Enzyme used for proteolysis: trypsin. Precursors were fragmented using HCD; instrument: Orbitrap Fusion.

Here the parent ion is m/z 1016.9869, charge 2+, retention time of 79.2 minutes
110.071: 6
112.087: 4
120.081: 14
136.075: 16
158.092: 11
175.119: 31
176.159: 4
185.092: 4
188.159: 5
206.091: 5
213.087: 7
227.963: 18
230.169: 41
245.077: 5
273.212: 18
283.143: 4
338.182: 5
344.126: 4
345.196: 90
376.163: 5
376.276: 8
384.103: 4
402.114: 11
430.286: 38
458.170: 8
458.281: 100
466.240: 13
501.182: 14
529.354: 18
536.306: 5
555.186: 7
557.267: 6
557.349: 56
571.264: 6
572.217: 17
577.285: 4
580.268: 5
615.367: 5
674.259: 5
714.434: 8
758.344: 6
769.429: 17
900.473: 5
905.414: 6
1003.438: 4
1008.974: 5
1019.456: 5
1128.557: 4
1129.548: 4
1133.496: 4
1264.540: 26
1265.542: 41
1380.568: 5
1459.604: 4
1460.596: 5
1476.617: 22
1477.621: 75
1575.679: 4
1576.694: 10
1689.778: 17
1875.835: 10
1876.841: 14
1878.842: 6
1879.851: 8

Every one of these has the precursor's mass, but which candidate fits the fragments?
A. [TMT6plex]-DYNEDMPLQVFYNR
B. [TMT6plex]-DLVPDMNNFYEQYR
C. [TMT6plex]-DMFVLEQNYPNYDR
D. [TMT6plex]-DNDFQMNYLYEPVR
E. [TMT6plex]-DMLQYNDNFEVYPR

B, sequence [TMT6plex]-DLVPDMNNFYEQYR. Matched fragment ions of the b and y series: 2 for A, 16 for B, 2 for C, 2 for D and 2 for E.

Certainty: 99%
Explained peaks:
112.087 → R-NH3 immonium
120.081 → F immonium
136.075 → Y immonium
158.092 → y1-NH3
175.119 → y1
185.092 → int PD-CO
213.087 → int PD
230.169 → cleaved tag
338.182 → y2
344.126 → int PDM
345.196 → b1
376.163 → int NNF
430.286 → a2
458.170 → int PDMN
458.281 → b2
466.240 → y3
529.354 → a3
557.349 → b3
572.217 → int PDMNN
758.344 → y5
769.429 → b5
900.473 → b6
905.414 → y6
1019.456 → y7
1128.557 → b8
1133.496 → y8
1264.540 → y9
1459.604 → y11-NH3
1460.596 → y11-NH3 isotope
1476.617 → y11
1575.679 → y12